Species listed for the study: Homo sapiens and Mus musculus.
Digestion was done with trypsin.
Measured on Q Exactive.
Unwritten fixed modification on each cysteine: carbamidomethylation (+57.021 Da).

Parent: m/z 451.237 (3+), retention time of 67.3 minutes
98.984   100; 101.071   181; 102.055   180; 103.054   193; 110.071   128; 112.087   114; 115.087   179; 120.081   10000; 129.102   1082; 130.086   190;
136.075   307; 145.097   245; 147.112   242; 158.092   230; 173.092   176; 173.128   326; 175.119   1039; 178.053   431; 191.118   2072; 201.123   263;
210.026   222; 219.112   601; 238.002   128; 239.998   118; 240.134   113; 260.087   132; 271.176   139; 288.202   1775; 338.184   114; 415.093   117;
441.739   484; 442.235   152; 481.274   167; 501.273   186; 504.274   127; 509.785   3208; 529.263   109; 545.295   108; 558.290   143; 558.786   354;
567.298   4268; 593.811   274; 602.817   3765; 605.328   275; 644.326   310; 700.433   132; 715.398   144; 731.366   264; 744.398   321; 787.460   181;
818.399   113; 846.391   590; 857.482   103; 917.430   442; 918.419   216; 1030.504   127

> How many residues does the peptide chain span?
Peptide length = 12 residues.

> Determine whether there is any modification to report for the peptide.
Nope.

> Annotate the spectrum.
102.055 imm E
112.087 imm R-NH3
120.081 imm F
158.092 y1-NH3
173.128 internal SI-CO
175.119 y1
191.118 a2
201.123 internal SI
219.112 b2
260.087 internal DGS
271.176 y2-NH3
288.202 y2
481.274 y8++
501.273 y9-NH3++
504.274 y4
509.785 y9++
558.290 y10-H2O++
558.786 y10-NH3++
567.298 y10++
593.811 y11-H2O++
602.817 y11++
605.328 y5
744.398 y6-NH3
857.482 y7-NH3

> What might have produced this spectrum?
FADGSIRTSELR
Assignment confidence: 0.99
Other possibilities: none

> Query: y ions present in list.
y1, y2, y4, y5, y8, y9, y10 and y11.